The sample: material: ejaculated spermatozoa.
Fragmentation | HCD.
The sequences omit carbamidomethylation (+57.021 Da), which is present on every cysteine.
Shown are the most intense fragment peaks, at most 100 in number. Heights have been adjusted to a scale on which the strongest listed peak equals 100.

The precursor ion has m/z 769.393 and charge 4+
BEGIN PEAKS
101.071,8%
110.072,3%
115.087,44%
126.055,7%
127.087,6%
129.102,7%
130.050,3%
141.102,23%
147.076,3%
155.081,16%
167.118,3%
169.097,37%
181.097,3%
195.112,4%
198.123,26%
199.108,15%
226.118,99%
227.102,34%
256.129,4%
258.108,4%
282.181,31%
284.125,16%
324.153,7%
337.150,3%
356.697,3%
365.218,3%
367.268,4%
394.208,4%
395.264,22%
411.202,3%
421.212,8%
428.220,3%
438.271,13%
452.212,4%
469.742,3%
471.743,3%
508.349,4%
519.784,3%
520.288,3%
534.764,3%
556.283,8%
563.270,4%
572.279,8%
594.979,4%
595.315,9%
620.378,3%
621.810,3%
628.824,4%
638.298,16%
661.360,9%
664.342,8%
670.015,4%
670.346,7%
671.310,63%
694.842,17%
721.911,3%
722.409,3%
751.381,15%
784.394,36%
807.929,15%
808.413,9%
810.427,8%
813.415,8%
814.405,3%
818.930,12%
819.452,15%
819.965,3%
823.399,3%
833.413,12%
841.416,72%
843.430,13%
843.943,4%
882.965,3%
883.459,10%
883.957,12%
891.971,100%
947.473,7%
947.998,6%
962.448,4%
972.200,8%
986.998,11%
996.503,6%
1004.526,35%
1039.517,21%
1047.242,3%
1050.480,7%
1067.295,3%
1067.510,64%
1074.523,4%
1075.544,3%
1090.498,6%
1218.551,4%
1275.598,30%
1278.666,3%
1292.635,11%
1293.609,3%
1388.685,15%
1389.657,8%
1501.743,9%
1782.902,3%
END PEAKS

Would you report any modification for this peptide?
No reportable modification.

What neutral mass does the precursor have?
A neutral mass of 3073.543 Da follows from (m/z − 1.00728) × 4.

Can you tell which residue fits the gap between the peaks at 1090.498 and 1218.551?
A residue mass of 128.059, that of glutamine (Q), matches the observed gap of 128.053.

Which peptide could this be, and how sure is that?
AREAQDLGPEPQPALLLGQQEGDRTKEQ (99%)

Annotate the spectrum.
- immonium Q, 101.07
- internal GP-28, 127.09
- y1-17, 130.05
- internal PA-28, 141.10
- y1, 147.08
- internal GP, 155.08
- internal PA, 169.10
- internal PQ-28, 198.12
- internal PE-28, 199.11
- internal PQ, 226.12
- internal PE, 227.10
- y2-18, 258.11
- internal PAL, 282.18
- internal GPE, 284.13
- internal PEP, 324.15
- internal PQPA, 394.21
- internal PALL, 395.26
- b4-17, 411.20
- b8^2, 421.21
- b4, 428.22
- internal PEPQ, 452.21
- b9^2, 469.74
- internal PALLL, 508.35
- b5, 556.28
- y16^3, 594.98
- internal PQPALL, 620.38
- y11^2, 638.30
- y5, 661.36
- y18^3, 670.02
- y18^3+i, 670.35
- b6, 671.31
- y12^2, 694.84
- y13^2, 751.38
- b7, 784.39
- y14^2, 807.93
- a8, 813.42
- b8-18, 823.40
- y7, 833.41
- b8, 841.42
- y15^2, 843.43
- b16^2, 843.94
- y16-18^2, 882.97
- y16-17^2, 883.46
- y16-17^2+i, 883.96
- y16^2, 891.97
- y17-17^2, 947.47
- y8, 962.45
- y18^2, 1004.53
- a10, 1039.52
- b10-17, 1050.48
- b10, 1067.51
- y9, 1090.50
- y10, 1218.55
- y11, 1275.60
- b12, 1292.64
- y12, 1388.69
- b13, 1389.66
- y13, 1501.74
- y16, 1782.90

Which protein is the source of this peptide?
Sphingomyelin phosphodiesterase 2 (SMPD2, O60906), residues 396 to 423.

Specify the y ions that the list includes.
y1, y5, y7, y8, y9, y10, y11, y12, y13, y14, y15, y16 and y18.

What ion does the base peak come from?
m/z 891.971 is identified as y16^2, representing the last 16 residues (PALLLGQQEGDRTKEQ), charge 2+.

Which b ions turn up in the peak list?
b4, b5, b6, b7, b8, b9, b10, b12, b13 and b16.